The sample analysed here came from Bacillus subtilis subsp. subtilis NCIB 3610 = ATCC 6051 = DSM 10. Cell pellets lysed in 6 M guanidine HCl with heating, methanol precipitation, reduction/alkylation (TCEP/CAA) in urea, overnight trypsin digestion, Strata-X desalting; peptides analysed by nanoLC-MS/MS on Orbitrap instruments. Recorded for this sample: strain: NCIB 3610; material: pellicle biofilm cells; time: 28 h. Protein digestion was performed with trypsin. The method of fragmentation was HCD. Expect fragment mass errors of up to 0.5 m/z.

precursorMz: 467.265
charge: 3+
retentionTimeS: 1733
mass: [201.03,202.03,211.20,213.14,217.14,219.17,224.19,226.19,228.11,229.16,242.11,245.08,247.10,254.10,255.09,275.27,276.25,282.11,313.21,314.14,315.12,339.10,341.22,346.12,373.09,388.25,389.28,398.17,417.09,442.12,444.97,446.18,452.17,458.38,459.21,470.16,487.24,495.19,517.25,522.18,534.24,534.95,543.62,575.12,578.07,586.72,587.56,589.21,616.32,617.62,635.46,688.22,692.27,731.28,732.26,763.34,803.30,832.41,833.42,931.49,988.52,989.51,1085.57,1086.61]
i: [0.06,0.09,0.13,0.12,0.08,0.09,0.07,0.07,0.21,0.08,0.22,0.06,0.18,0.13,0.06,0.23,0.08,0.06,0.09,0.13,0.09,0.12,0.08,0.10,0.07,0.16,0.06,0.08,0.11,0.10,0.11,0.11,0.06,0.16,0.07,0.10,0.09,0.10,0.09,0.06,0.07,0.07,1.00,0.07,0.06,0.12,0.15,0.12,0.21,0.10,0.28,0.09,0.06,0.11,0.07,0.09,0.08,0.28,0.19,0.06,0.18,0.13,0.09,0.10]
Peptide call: INSPGVTDEVLKK, probability 0.50; or LNSPGVTDEVLKK, probability 0.50
These differ only by I and L, which have the same mass.
Neutral mass: 1398.773 Da
Labelled peaks (best match): 228.11 b2 | 275.27 y2 | 388.25 y3 | 389.28 y3+i | 452.17 b5-NH3 | 487.24 y4 | 534.24 y10-H2O(2+) | 543.62 y10(2+) | 586.72 y11(2+) | 616.32 y5 | 731.28 y6 | 732.26 y6+i | 832.41 y7 | 833.42 y7+i | 931.49 y8 | 988.52 y9 | 989.51 y9+i | 1085.57 y10